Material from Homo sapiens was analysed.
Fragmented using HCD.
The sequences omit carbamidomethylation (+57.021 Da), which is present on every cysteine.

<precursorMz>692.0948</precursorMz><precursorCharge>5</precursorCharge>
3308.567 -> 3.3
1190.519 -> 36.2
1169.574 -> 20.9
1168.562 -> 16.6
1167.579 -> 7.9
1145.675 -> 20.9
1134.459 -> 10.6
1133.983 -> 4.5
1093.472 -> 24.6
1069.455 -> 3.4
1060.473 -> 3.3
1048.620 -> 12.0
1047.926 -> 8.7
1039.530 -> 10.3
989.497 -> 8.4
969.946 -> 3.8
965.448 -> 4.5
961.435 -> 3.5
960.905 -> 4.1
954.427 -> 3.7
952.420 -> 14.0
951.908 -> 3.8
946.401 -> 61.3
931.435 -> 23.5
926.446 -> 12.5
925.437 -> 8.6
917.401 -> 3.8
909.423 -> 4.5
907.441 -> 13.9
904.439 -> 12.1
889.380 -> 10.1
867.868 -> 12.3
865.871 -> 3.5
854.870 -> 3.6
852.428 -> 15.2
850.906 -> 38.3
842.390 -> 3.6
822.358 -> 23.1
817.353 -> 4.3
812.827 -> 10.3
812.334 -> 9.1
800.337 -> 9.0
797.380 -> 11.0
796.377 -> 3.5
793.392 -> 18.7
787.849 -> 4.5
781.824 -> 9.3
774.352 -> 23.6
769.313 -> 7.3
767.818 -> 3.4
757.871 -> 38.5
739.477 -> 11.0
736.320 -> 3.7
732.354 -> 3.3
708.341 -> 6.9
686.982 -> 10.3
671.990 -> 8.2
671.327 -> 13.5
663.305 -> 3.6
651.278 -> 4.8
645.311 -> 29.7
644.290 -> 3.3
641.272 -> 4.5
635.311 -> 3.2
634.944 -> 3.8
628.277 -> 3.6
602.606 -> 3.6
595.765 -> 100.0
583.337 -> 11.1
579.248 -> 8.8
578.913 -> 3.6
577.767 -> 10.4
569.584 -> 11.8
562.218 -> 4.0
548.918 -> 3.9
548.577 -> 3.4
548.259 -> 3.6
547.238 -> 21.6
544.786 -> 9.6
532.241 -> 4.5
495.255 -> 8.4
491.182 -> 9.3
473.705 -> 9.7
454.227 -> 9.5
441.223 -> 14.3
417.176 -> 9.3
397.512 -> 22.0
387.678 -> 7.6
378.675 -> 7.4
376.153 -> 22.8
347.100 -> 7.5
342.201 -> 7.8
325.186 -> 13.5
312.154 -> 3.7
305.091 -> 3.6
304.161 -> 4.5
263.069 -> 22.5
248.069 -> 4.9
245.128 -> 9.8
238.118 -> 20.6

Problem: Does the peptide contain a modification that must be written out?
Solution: No, there is none to report.

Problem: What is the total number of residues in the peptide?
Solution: It has 29 residues.

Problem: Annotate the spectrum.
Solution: y2 (304.161), y3 (441.223), y5 (645.311), y6 (774.352), y6^2 (387.678), y7 (889.380), y8 (946.401), y8^2 (473.705), y9 (1093.472), y9^2 (547.238), y10 (1190.519), y10^2 (595.765), y10^3 (397.512), y14^2 (812.334), b8 (904.439), b13^2 (787.849), b14^2 (867.868), b14^3 (578.913), b15^2 (917.401), y5-NH3 (628.277), y6-H2O^2 (378.675), y11-H2O^2 (651.278), b4-H2O (325.186), b16-H2O^2 (951.908), internal SCG (305.091), internal CGE (347.100), internal PFGD (417.176)

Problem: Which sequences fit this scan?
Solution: TALGTHWHPEHFCCVSCGEPFGDEGFHER
Match confidence: 99%
Likely also present: M[+15.9949]DIDAPDVDVHGPDWHLK, 3+, precursor 692.66. Ions: b2 (263.069), b3 (376.153), b4 (491.182), b5 (562.218), y4 (583.337), y8 (989.497)